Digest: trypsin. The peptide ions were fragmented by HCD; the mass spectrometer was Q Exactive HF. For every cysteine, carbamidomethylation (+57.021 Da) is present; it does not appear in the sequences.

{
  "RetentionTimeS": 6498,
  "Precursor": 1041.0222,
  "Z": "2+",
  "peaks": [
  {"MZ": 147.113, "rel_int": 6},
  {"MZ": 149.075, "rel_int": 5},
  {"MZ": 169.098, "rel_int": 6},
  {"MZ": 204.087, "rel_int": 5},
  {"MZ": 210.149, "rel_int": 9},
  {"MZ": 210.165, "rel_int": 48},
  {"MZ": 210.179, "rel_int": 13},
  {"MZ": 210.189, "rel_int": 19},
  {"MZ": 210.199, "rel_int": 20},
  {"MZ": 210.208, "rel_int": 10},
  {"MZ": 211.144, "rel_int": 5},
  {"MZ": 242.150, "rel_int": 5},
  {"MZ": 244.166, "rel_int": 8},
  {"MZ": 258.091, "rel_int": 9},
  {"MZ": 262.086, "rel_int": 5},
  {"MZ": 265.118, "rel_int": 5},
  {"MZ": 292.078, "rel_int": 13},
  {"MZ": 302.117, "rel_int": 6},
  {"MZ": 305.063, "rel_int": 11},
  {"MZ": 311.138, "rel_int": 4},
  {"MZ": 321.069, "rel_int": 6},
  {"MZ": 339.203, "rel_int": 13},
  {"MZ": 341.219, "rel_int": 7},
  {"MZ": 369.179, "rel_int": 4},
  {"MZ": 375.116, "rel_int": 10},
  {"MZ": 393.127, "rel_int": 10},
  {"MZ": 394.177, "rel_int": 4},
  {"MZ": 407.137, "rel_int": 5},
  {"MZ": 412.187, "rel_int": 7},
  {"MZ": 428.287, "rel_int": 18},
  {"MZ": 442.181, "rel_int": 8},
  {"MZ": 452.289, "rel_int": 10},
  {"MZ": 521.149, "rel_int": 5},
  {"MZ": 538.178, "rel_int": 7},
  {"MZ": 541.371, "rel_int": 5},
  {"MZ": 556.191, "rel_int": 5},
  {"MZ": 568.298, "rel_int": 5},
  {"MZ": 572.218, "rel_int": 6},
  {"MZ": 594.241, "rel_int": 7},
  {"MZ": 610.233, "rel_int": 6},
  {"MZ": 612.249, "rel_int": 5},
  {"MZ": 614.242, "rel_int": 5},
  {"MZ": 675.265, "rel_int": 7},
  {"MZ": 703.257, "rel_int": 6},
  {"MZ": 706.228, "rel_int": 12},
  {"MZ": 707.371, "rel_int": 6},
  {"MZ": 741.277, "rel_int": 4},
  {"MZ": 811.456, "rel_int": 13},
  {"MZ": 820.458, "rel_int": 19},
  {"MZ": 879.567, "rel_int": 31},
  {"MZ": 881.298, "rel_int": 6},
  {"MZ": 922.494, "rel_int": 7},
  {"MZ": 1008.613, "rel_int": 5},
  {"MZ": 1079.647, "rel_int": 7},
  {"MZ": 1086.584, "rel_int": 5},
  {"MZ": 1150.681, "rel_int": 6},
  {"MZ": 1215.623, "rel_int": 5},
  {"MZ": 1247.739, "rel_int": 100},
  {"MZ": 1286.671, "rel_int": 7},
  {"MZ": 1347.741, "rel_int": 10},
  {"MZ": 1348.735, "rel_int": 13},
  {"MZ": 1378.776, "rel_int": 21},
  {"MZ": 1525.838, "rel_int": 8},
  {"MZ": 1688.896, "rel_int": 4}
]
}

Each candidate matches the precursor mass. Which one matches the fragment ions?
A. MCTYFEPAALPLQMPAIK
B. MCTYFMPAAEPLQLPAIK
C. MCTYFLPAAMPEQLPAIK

Option B. Matched b and y ion counts: 9 for A, 15 for B and 10 for C.

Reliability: 0.99
Peak annotations:
m/z 147.113: y1
m/z 292.078: b2
m/z 339.203: internal-PLQ
m/z 369.179: internal-PAAE
m/z 375.116: b3-H2O
m/z 393.127: b3
m/z 394.177: internal-TYF-H2O
m/z 412.187: internal-TYF
m/z 428.287: y4
m/z 442.181: internal-YFM
m/z 452.289: internal-PLQL
m/z 538.178: b4-H2O
m/z 541.371: y5
m/z 556.191: b4
m/z 572.218: internal-CTYF
m/z 675.265: a5
m/z 703.257: b5
m/z 879.567: y8
m/z 1008.613: y9
m/z 1079.647: y10
m/z 1150.681: y11
m/z 1247.739: y12
m/z 1378.776: y13
m/z 1525.838: y14
m/z 1688.896: y15